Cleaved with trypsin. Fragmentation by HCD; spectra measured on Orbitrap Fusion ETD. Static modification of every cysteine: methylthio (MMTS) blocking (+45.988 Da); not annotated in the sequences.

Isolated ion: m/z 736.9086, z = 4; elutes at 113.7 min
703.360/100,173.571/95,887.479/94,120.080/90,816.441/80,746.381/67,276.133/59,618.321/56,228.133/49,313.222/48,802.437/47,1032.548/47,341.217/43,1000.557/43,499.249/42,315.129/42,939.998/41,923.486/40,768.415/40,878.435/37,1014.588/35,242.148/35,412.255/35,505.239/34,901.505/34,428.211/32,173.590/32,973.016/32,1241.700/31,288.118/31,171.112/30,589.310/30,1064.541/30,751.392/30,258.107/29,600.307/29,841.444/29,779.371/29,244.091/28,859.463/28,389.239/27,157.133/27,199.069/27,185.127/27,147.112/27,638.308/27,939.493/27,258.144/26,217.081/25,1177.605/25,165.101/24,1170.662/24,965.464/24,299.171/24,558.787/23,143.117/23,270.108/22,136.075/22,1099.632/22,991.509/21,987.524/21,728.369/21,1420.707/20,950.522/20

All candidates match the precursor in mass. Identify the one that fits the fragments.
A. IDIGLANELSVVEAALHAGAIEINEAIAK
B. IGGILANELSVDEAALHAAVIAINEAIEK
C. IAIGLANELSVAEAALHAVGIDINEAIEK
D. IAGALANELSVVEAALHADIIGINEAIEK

The answer is IGGILANELSVDEAALHAAVIAINEAIEK, option B. Matched b and y ions stand at 4 for A, 18 for B, 6 for C and 10 for D.

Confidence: confident, 99%
Peak identities: [(143.117, "a2"), (147.112, "y1"), (171.112, "b2"), (228.133, "b3"), (242.148, "int. AAV"), (258.144, "y2-H2O"), (299.171, "int. LAN"), (313.222, "a4"), (315.129, "int. ANE"), (341.217, "b4"), (389.239, "y3"), (412.255, "int. ILAN"), (428.211, "int. LANE"), (589.310, "y5"), (703.360, "y6"), (751.392, "b8-NH3"), (768.415, "b8"), (816.441, "y7"), (887.479, "y8"), (923.486, "b19 2+"), (939.493, "y18 2+"), (939.998, "y18 2+ isotope"), (950.522, "b10-H2O"), (973.016, "b20 2+"), (1000.557, "y9"), (1032.548, "y20 2+"), (1099.632, "y10"), (1170.662, "y11"), (1241.700, "y12")]